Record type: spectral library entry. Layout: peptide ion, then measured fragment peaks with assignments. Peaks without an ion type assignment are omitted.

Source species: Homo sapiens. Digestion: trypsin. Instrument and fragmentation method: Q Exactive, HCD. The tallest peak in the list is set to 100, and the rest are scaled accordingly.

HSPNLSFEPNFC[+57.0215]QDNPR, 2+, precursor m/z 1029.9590
[110.071,39] (H immonium) / [175.119,4] (y1) / [184.108,2] (internal-PN-CO)
[185.092,2] (internal-SP) / [197.103,14] (a2) / [207.088,3] (b2-H2O)
[212.103,19] (internal-PN) / [225.098,84] (b2) / [255.145,3] (y2-NH3)
[272.171,11] (y2) / [299.134,3] (internal-SPN) / [315.166,6] (internal-NLS)
[325.187,14] (internal-PNL) / [369.187,3] (y3-NH3) / [386.214,27] (y3)
[412.218,9] (internal-SPNL) / [436.192,4] (b4) / [501.241,3] (y4)
[521.282,5] (a5) / [531.262,5] (b5-H2O) / [549.277,10] (b5)
[559.286,2] (internal-PNLSF) / [574.250,3] (y9²⁺) / [618.298,6] (b6-H2O)
[629.299,4] (y5) / [636.310,4] (b6) / [688.329,9] (internal-PNLSFE)
[762.284,2] (internal-PNFC[+57.0215]QD) / [765.365,5] (b7-H2O) / [783.377,4] (b7)
[789.329,8] (y6) / [884.426,3] (a8) / [894.409,7] (b8-H2O)
[908.905,2] (y15-H2O²⁺) / [909.400,4] (y15-NH3²⁺) / [912.419,17] (b8)
[917.910,16] (y15²⁺) / [936.397,6] (y7) / [961.425,3] (y16²⁺)
[1020.951,49] (prec-H2O²⁺) / [1050.438,3] (y8) / [1130.467,4] (y9-NH3)
[1147.492,100] (y9) / [1258.522,3] (y10-H2O) / [1276.535,25] (y10)
[1423.603,22] (y11) / [1510.635,35] (y12) / [1623.719,8] (y13)
[1655.685,2] (b14-H2O) / [1673.705,3] (b14) / [1737.760,4] (y14)
[1817.798,4] (y15-NH3) / [1834.817,45] (y15) / [1921.851,4] (y16)
Confidence: secure, 99%

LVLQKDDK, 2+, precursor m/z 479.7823
[101.071,3] (Q immonium) / [129.102,23] (y1-H2O) / [130.086,9] (y1-NH3)
[147.113,16] (y1) / [185.165,96] (a2) / [213.160,38] (b2)
[242.150,12] (internal-LQ) / [244.129,4] (y2-H2O) / [245.113,2] (y2-NH3)
[257.161,4] (internal-QK) / [262.140,28] (y2) / [326.243,3] (b3)
[359.156,5] (y3-H2O) / [370.243,2] (internal-LQK) / [372.187,3] (internal-QKD)
[373.706,17] (y6²⁺) / [377.166,12] (y3) / [485.271,12] (internal-LQKD)
[487.214,3] (internal-QKDD) / [487.252,5] (y4-H2O) / [505.261,26] (y4)
[615.309,9] (y5-H2O) / [616.293,13] (y5-NH3) / [633.319,21] (y5)
[697.423,8] (b6) / [728.391,6] (y6-H2O) / [729.383,3] (y6-NH3)
[746.403,100] (y6) / [812.455,2] (b7) / [845.472,18] (y7)
Confidence: secure, 99%

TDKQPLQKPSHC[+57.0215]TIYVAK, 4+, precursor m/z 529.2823
[101.071,11] (Q immonium) / [110.071,13] (H immonium) / [129.102,100] (y1-H2O)
[130.086,18] (y1-NH3) / [133.043,8] (C(cam) immonium) / [136.075,15] (Y immonium)
[147.113,25] (y1) / [189.087,6] (a2) / [200.139,4] (y2-H2O)
[217.082,6] (b2) / [218.150,18] (y2) / [304.140,3] (internal-PSH-H2O)
[317.218,7] (y3) / [322.150,2] (internal-PSH) / [339.202,6] (internal-QPL)
[345.176,5] (b3) / [372.187,4] (internal-DKQ) / [375.169,3] (internal-C[+57.0215]TI)
[455.223,8] (b4-H2O) / [467.298,3] (internal-KQPL) / [473.235,18] (b4)
[480.280,12] (y4) / [507.920,3] (b13³⁺) / [508.256,5] (b13³⁺ iso1)
[539.770,3] (y9²⁺) / [570.288,5] (b5) / [588.296,12] (y10²⁺)
[593.363,5] (y5) / [630.837,5] (b11²⁺) / [652.347,5] (y11²⁺)
[683.367,4] (b6) / [694.412,8] (y6) / [707.862,7] (y12-NH3²⁺)
[761.375,2] (b13²⁺) / [817.918,4] (b14²⁺) / [818.417,5] (b14²⁺ iso1)
[821.440,13] (y14²⁺) / [854.441,9] (y7) / [876.956,3] (y15-NH3²⁺)
[899.453,4] (b15²⁺) / [1175.586,10] (y10)
Confidence: secure, 99%

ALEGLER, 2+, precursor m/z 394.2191
[102.055,5] (E immonium) / [112.087,2] (R-NH3 immonium) / [143.117,2] (internal-GL-CO)
[157.133,84] (a2) / [158.092,4] (y1-NH3) / [171.112,2] (internal-GL)
[175.119,22] (y1) / [185.128,22] (b2) / [187.071,2] (internal-EG)
[215.139,5] (internal-LE-CO) / [243.133,4] (internal-LE) / [282.144,2] (internal-LEG-H2O)
[286.150,2] (y2-H2O) / [287.135,5] (y2-NH3) / [300.154,2] (internal-LEG)
[304.161,6] (y2) / [400.217,2] (y3-NH3) / [417.245,3] (y3)
[429.196,1] (internal-EGLE) / [457.240,2] (y4-NH3) / [474.266,56] (y4)
[585.297,18] (y5-H2O) / [603.308,100] (y5) / [716.392,6] (y6)
Confidence: secure, 99%

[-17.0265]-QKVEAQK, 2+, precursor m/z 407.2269
[101.071,6] (Q immonium) / [101.108,1] (K immonium) / [102.055,4] (E immonium)
[129.102,100] (y1-H2O) / [130.086,24] (y1-NH3) / [147.113,47] (y1)
[183.076,4] (internal-EA-H2O) / [200.103,5] (internal-AQ) / [201.087,2] (internal-EA)
[201.123,2] (internal-VE-CO) / [222.124,13] (b2-H2O) / [223.107,4] (b2-NH3)
[229.118,7] (internal-VE) / [240.134,51] (b2) / [257.160,5] (y2-H2O)
[258.144,12] (y2-NH3) / [275.171,6] (y2) / [300.155,4] (internal-VEA)
[311.135,3] (internal-EAQ-H2O) / [311.207,5] (a3) / [321.192,17] (b3-H2O)
[329.145,3] (internal-EAQ) / [329.182,2] (y3-NH3) / [339.202,21] (b3)
[346.208,24] (y3) / [351.711,2] (y6²⁺) / [398.222,3] (prec-H2O²⁺)
[428.215,1] (internal-VEAQ) / [440.251,2] (a4) / [450.234,5] (b4-H2O)
[457.241,11] (y4-H2O) / [458.226,2] (y4-NH3) / [468.244,10] (b4)
[475.250,29] (y4) / [511.287,3] (a5) / [521.269,3] (b5-H2O)
[539.282,9] (b5) / [556.308,6] (y5-H2O) / [557.297,6] (y5-NH3)
[574.318,35] (y5) / [667.339,3] (b6)
Confidence: secure, 99%

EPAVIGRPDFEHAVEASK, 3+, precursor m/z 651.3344
[102.055,19] (a1) / [110.071,25] (H immonium) / [120.081,13] (F immonium)
[129.102,36] (y1-H2O) / [130.086,13] (y1-NH3) / [143.118,35] (internal-AV-CO)
[147.112,17] (y1) / [169.097,5] (internal-PA) / [171.112,5] (internal-AV)
[199.107,8] (a2) / [209.092,18] (b2-H2O) / [216.134,5] (y2-H2O)
[227.102,5] (b2) / [234.145,12] (y2) / [258.145,8] (y5-H2O²⁺)
[300.155,7] (internal-AVE) / [305.181,13] (y3) / [371.197,16] (y7²⁺)
[379.197,29] (b4-H2O) / [426.208,5] (internal-GRPD) / [434.224,13] (y4)
[509.254,6] (y9²⁺) / [533.292,14] (y5) / [552.290,7] (y15³⁺)
[604.329,23] (y6) / [608.319,8] (y17³⁺) / [645.329,34] (prec-H2O³⁺)
[665.829,15] (b12-H2O²⁺) / [701.345,15] (b13-H2O²⁺) / [705.402,4] (b7-H2O)
[712.846,4] (y13-H2O²⁺) / [713.343,5] (y13-NH3²⁺) / [721.853,72] (y13²⁺)
[741.387,14] (y7) / [750.882,8] (b14-H2O²⁺) / [769.390,8] (y14-H2O²⁺)
[778.394,100] (y14²⁺) / [815.401,21] (b15-H2O²⁺) / [827.928,23] (y15²⁺)
[850.918,5] (b16-H2O²⁺) / [851.423,6] (b16-H2O²⁺ iso1) / [863.447,34] (y16²⁺)
[917.485,14] (b9-H2O) / [1017.498,7] (y9) / [1193.592,28] (b11-H2O)
[1229.577,9] (y11)
Confidence: secure, 99%